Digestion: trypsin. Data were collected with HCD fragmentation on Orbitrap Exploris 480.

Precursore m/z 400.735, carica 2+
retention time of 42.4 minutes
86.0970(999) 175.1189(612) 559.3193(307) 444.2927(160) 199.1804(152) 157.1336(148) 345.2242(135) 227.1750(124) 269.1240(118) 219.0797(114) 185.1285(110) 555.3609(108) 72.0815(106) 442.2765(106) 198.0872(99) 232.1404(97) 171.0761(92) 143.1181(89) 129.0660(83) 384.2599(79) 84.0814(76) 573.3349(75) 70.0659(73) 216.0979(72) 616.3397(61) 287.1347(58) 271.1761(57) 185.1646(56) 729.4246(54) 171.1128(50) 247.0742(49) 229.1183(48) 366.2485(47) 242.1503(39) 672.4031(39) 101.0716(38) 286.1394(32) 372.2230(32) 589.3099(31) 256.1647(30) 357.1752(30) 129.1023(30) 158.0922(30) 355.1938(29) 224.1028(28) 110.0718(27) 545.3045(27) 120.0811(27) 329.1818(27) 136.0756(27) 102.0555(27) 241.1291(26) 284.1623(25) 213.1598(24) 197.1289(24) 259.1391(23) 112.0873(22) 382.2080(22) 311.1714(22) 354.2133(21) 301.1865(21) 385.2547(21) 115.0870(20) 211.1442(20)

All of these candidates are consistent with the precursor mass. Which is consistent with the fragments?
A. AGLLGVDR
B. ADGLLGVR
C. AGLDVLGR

C
Number of matched b and y ions: 6 for A, 4 for B and 10 for C.

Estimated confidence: very strong, 99%
What each peak is:
| m/z | ion |
|---|---|
| 86.0970 | imm L/I |
| 175.1189 | y1 |
| 559.3193 | y5 |
| 444.2927 | y4 |
| 345.2242 | y3 |
| 72.0815 | imm V |
| 232.1404 | y2 |
| 143.1181 | internal GL-CO |
| 129.0660 | b2 |
| 185.1646 | internal VL-CO |
| 729.4246 | y7 |
| 171.1128 | internal GL |
| 229.1183 | internal LD |
| 242.1503 | b3 |
| 672.4031 | y6 |
| 101.0716 | a2 |
| 286.1394 | internal GLD |
| 357.1752 | b4 |
| 158.0922 | y1-NH3 |
| 329.1818 | a4 |
| 213.1598 | internal VL |
| 112.0873 | imm R-NH3 |